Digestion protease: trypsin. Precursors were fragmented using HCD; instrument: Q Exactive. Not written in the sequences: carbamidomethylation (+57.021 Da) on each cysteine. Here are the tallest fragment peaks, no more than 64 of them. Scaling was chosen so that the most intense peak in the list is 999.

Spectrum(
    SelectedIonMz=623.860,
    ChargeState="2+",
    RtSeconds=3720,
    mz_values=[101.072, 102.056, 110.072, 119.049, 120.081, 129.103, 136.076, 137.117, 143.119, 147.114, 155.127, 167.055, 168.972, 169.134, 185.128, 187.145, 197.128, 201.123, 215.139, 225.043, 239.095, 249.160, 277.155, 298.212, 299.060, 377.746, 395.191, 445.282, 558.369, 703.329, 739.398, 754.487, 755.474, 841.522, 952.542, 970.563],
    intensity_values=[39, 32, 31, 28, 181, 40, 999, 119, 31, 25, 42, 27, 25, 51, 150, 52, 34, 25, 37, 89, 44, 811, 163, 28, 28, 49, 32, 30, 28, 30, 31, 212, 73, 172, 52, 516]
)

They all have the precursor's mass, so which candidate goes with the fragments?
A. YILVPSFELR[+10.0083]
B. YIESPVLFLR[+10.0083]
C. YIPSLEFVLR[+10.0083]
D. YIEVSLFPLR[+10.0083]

B
Matches among the b and y ions: 4 for A, 9 for B, 4 for C and 5 for D.

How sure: 99%
Annotation:
185.13	y1
298.21	y2
445.28	y3
558.37	y4
754.49	y6
377.75	y6²⁺
841.52	y7
970.56	y8
277.16	b2
249.16	a2
169.13	int. PV-CO
197.13	int. PV
102.06	immonium E
120.08	immonium F
136.08	immonium Y